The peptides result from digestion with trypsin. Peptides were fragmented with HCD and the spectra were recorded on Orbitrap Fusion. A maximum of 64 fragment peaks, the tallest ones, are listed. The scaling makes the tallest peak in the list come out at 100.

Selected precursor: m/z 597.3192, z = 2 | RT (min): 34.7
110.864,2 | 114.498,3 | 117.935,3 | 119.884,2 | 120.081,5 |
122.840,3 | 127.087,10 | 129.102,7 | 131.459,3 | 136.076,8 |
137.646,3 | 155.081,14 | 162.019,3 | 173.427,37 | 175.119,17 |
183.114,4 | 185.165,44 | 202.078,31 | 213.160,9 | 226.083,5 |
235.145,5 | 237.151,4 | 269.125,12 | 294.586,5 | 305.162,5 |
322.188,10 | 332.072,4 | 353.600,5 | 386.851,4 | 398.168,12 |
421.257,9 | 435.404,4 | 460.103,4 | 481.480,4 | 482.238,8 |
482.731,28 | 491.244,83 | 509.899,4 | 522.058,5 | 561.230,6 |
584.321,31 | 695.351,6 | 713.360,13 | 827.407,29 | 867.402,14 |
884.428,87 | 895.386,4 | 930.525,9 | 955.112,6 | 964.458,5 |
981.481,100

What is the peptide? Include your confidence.
LVPGNEYVFR (0.99)

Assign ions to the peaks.
- 981.481: y8
- 884.428: y7
- 491.244: y8(2+)
- 185.165: a2
- 584.321: y4
- 827.407: y6
- 482.731: y8-17(2+)
- 175.119: y1
- 867.402: y7-17
- 155.081: int. PG
- 713.360: y5
- 398.168: int. PGNE
- 269.125: int. PGN
- 127.087: int. PG-28
- 322.188: y2
- 421.257: y3
- 213.160: b2
- 136.076: imm Y
- 482.238: y8-18(2+)
- 561.230: int. PGNEY
- 695.351: y5-18
- 964.458: y8-17
- 305.162: y2-17
- 120.081: imm F

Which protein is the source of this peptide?
Titin isoform X1 (ttn.2, A0A1S3PNJ9, Salmo salar), residues 21147 to 21156; it is shared, with other genes numbering 1.

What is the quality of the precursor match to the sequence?
The calculated value is m/z 597.3193, and the resulting error is -0.2 ppm.

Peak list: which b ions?
b2.

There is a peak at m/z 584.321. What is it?
What appears at m/z 584.321 is y4, namely the last 4 residues (YVFR), charge 1+.